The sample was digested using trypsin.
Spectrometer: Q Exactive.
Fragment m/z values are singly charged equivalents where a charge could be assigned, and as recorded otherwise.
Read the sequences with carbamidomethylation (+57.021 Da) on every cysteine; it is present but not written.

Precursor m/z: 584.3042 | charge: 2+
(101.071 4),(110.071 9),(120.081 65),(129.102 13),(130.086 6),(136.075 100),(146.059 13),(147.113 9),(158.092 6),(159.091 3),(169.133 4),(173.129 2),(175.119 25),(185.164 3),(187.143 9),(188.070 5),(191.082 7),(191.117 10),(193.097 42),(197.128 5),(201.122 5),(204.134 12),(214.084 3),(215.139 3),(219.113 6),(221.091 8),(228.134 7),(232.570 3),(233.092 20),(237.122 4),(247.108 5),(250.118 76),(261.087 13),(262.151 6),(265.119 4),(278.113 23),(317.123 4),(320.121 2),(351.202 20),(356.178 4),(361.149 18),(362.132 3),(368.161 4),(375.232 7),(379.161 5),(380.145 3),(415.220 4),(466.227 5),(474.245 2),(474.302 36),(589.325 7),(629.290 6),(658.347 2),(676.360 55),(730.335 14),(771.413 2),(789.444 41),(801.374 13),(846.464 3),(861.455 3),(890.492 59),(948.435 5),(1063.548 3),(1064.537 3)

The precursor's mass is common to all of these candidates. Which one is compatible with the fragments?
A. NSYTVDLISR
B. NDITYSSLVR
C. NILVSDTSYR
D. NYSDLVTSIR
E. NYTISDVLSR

Answer: E
Matching the b and y ions to the spectrum gives 3 for A, 2 for B, 2 for C, 4 for D and 10 for E.

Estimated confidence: 0.99
Peak labels: 136.075 = immonium Y, 158.092 = y(1)-NH3, 173.129 = internal IS-CO, 175.119 = y(1), 187.143 = internal TI-CO, 197.128 = internal TI-H2O, 201.122 = internal IS, 215.139 = internal TI, 237.122 = internal YT-CO, 247.108 = internal YT-H2O, 250.118 = a(2), 261.087 = b(2)-NH3, 262.151 = y(2), 265.119 = internal YT, 278.113 = b(2), 361.149 = b(3)-H2O, 362.132 = b(3)-NH3, 375.232 = y(3), 379.161 = b(3), 415.220 = internal ISDV, 474.302 = y(4), 589.325 = y(5), 658.347 = y(6)-H2O, 676.360 = y(6), 789.444 = y(7), 890.492 = y(8)